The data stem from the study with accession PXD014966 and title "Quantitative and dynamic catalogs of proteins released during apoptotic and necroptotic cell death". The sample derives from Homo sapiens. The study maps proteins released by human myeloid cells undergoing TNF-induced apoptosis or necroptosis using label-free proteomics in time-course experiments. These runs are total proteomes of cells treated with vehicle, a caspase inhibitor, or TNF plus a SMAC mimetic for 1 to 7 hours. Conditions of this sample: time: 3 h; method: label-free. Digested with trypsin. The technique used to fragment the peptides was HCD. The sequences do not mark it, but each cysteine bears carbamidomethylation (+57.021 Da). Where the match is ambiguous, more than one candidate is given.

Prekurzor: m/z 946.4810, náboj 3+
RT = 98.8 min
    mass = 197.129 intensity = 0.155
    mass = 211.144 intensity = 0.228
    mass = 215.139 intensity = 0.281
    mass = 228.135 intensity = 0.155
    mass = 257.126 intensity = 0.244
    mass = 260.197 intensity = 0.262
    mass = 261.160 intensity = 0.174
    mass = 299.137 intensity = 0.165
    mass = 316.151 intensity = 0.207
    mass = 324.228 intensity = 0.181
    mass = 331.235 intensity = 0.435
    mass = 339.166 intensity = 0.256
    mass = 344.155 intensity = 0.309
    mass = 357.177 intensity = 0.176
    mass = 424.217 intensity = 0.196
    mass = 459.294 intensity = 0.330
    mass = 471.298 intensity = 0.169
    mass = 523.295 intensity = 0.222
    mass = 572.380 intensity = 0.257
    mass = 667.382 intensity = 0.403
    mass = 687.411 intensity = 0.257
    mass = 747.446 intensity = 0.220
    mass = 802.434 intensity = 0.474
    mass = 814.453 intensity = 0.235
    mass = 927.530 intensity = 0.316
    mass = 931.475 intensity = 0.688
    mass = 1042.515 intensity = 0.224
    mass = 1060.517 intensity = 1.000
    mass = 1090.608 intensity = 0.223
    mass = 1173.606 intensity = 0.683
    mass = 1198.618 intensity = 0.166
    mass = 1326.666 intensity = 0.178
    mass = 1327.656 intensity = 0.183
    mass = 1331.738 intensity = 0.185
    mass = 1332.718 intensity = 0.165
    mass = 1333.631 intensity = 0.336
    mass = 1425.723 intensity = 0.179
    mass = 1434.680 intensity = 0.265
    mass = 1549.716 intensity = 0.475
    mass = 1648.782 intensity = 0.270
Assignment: GAQSPLIFLYVVDTCLEEDDLQALK
Estimated probability: 0.99
Next best: nothing close
Modified residues: only the fixed ones
Theoretical neutral mass: 2836.4205 Da
Matched intensity: 80%
Backbone bonds with an ion: 19 of 24
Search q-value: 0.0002
Protein match: Protein transport protein Sec23B (SEC23B, Q15437)
Protein positions: 124-148
Order not fixed by the main ion series: G1-Q3, P5-I7, L24-K25
Annotated peaks: 260.197 = y2; 331.235 = y3; 459.294 = y4; 572.380 = y5; 687.411 = y6; 802.434 = y7; 931.475 = y8; 1060.517 = y9; 1173.606 = y10; 1333.631 = y11; 1434.680 = y12; 1549.716 = y13; 1648.782 = y14; 257.126 = b3; 344.155 = b4; 667.382 = b7; 814.453 = b8; 927.530 = b9; 1090.608 = b10; 1042.515 = y9-H2O; 211.144 = int PL; 261.160 = int IF; 316.151 = int VDT; 324.228 = int PLI; 357.177 = int DLQ; 471.298 = int PLIF; 523.295 = int FLYV; 747.446 = int PLIFLY